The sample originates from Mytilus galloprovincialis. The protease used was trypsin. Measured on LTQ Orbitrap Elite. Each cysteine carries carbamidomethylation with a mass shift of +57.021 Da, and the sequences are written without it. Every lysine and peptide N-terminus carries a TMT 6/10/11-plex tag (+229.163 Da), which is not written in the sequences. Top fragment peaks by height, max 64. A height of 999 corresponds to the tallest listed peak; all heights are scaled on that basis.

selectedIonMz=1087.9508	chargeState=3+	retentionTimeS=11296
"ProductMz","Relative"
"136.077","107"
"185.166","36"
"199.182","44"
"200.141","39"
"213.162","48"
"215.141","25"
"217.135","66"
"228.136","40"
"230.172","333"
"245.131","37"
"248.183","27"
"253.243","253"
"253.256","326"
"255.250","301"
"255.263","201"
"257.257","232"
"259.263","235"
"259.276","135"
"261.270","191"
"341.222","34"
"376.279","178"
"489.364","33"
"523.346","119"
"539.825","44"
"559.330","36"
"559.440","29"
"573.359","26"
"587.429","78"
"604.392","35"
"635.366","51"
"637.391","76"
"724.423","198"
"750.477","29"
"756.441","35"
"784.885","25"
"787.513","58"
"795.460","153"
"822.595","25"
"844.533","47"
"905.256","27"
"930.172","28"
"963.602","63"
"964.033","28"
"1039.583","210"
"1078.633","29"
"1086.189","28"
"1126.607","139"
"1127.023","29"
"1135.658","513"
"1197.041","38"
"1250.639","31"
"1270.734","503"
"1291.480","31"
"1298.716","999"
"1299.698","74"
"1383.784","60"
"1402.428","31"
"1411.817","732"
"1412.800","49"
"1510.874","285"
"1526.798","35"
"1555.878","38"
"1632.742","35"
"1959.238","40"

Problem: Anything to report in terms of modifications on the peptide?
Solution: Negative.

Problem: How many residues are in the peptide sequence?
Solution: 24 residues.

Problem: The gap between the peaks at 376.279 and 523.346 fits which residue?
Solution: Gap: 147.067 | Match: phenylalanine (F) | Residue mass: 147.068

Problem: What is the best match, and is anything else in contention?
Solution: KAEGFSGYLVIINLGDSPFASNFK
P(correct): 99%

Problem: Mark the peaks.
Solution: 376.279: y_1, 523.346: y_2, 637.391: y_3, 724.423: y_4, 795.460: y_5, 1039.583: y_7, 1126.607: y_8, 587.429: b_1, 787.513: b_3, 844.533: b_4, 1078.633: b_6, 539.825: b_6++, 1135.658: b_7, 1298.716: b_8, 1411.817: b_9, 1510.874: b_10, 559.330: b_7-H2O++, 559.440: a_1, 1270.734: a_8, 185.166: int. LV-CO, 200.141: int. IN-CO, 213.162: int. LV, 217.135: int. PF-CO, 228.136: int. IN, 245.131: int. PF, 341.222: int. IIN, 136.077: Imm-Y, 230.172: whole tag

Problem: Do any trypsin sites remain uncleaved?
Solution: missed=1; after K1.